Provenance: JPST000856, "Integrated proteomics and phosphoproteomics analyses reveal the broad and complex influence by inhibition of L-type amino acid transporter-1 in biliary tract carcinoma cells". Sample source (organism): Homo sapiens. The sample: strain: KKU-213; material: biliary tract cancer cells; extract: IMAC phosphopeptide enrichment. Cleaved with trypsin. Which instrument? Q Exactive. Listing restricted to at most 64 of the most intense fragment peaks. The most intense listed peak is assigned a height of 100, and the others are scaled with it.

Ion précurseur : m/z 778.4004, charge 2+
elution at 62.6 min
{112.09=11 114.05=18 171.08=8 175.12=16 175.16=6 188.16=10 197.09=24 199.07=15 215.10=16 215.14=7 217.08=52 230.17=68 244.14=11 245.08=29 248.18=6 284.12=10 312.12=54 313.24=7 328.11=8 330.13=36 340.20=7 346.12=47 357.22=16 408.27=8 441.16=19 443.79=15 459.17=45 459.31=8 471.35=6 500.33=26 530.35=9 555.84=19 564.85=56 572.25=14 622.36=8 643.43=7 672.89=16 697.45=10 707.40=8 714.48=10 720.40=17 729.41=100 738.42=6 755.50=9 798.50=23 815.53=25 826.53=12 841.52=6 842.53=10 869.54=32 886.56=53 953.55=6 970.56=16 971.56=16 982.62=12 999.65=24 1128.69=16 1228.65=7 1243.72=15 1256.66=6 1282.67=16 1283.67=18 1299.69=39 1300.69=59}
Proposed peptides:
1. (+42.01)-ATDELATK(+229.16)LS(+79.97)R	98%
Molecular formula: C60[13C]4H112N16[15N]O25P | Monoisotopic mass: 1554.7857 Da | Mass error: +0.3 ppm | Species: Homo sapiens
Peaks accounted for:
175.12 → y_1
114.05 → b_1
215.10 → b_2
330.13 → b_3
459.17 → b_4
572.25 → b_5
244.14 → y_2-H3PO4
357.22 → y_3-H3PO4
714.48 → y_4-H3PO4
815.53 → y_5-H3PO4
408.27 → y_5-H3PO4++
886.56 → y_6-H3PO4
443.79 → y_6-H3PO4++
999.65 → y_7-H3PO4
500.33 → y_7-H3PO4++
1128.69 → y_8-H3PO4
564.85 → y_8-H3PO4++
1243.72 → y_9-H3PO4
622.36 → y_9-H3PO4++
672.89 → y_10-H3PO4++
197.09 → b_2-H2O
312.12 → b_3-H2O
441.16 → b_4-H2O
729.41 → parent-H3PO4++
199.07 → TD-H2O internal
217.08 → TD internal
245.08 → DE internal
328.11 → TDE-H2O internal
346.12 → TDE internal
459.31 → TK(+229.16) internal
471.35 → K(+229.16)L internal
530.35 → ATK(+229.16) internal
643.43 → LATK(+229.16) internal
112.09 → imm R-NH3
230.17 → cleaved tag